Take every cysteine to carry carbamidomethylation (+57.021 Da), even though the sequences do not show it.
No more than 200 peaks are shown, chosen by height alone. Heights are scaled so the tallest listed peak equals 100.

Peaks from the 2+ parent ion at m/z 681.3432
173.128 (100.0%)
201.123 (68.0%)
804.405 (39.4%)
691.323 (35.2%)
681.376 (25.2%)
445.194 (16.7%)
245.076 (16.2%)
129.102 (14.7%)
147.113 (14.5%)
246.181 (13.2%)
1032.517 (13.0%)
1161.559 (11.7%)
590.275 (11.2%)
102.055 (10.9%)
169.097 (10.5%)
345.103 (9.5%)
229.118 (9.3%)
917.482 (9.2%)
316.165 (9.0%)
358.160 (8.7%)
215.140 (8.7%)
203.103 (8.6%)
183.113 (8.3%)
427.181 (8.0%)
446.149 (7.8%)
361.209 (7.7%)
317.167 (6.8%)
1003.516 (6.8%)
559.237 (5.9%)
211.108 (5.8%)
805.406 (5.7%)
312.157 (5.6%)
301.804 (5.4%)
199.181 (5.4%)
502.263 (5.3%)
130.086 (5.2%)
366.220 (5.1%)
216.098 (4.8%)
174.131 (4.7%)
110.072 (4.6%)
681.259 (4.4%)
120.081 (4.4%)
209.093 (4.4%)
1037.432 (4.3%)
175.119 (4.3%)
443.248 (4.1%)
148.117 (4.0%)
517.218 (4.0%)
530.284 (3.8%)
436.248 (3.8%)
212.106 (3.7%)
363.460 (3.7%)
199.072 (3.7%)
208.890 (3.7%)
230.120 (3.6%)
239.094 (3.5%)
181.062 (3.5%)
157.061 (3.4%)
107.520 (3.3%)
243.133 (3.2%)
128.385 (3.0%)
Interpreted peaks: y1 +K at 147.113; y2 +V at 246.181; y3 +D at 361.209; y5 +ND at 590.275; y6 +T at 691.323; y7 +L at 804.405; y8 +I at 917.482; y9 +D at 1032.517; y10 +E at 1161.559; b2 +SL at 201.123; b4 +ED at 445.194; y1-H2O at 129.102; y1-NH3 at 130.086; b2-H2O at 183.113; b3-H2O at 312.157; b4-H2O at 427.181; a2 at 173.128; int. LT at 215.140; int. TN at 216.098; int. DI at 229.118; int. LE at 243.133; int. ED at 245.076; int. NDD at 345.103; int. LED at 358.160; int. DILT at 443.248; int. TNDD at 446.149; imm(E) at 102.055; y1 13C at 148.117; a2 13C at 174.131; int. DI 13C at 230.120; y7 13C at 805.406
Best match: SLEDILTNDDVK - 99%
Modified residues: none
Formula: C57H96N14O24
Precursor error: -0.3 ppm
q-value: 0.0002
Protein: Retinal guanylyl cyclase 2 (Gucy2f, Q5SDA5)
Protein positions: 630-641
Observed mass: 1360.672 Da

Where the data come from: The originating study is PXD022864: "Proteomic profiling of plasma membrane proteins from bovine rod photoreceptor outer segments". The study covers Bos taurus and Mus musculus. The sample: material: retina serial section; section number: 2. Digestion of the proteins employed trypsin. Instrument and fragmentation method: Q Exactive HF, HCD.